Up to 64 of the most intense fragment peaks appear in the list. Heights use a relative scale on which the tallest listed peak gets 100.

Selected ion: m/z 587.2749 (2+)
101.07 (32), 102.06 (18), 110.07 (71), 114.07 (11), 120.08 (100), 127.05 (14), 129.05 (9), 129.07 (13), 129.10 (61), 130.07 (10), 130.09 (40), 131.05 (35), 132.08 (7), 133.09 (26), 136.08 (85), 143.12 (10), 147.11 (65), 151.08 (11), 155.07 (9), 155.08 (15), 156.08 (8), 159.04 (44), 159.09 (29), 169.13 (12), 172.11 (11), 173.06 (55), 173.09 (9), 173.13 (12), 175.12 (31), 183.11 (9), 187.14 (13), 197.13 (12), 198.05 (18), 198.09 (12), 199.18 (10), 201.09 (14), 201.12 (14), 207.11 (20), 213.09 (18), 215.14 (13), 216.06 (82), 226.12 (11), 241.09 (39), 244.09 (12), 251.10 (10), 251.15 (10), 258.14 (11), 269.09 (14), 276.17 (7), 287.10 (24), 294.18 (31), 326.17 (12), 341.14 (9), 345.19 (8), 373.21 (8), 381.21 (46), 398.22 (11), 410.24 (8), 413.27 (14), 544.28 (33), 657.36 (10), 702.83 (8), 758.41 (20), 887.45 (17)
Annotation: 147.11: y1 +K, 294.18: y2 +F, 381.21: y3 +S, 544.28: y4 +Y, 657.36: y5 +L, 758.41: y6 +T, 887.45: y7 +E, 159.04: b1 +[Carbamyl]-D, 216.06: b2 +G, 287.10: b3 +A, 129.10: y1-H2O, 130.09: y1-NH3, 276.17: y2-H2O, 198.05: b2-H2O, 269.09: b3-H2O, 131.05: a1, 101.07: internal GA-CO, 129.07: internal GA, 173.09: internal AE-CO, 187.14: internal TL-CO, 197.13: internal TL-H2O, 201.09: internal AE, 215.14: internal TL, 251.10: internal YS, 102.06: immonium E, 120.08: immonium F, 136.08: immonium Y
Putative peptide: [Carbamyl]-DGAETLYSFK [0.85]
PTMs: carbamylation on the N-terminus; Theoretical neutral mass: 1172.5350 Da; Error: +0.2 ppm; Matched intensity: 59%; Bonds covered: 9 of 9; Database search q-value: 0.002; Observed mass: 1172.535 Da; Order taken from the database: none

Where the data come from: Sample: Rattus norvegicus. Conditions of this sample: method: nanoLC-MS/MS, data-dependent acquisition, label-free. The protein sample was treated with trypsin for digestion.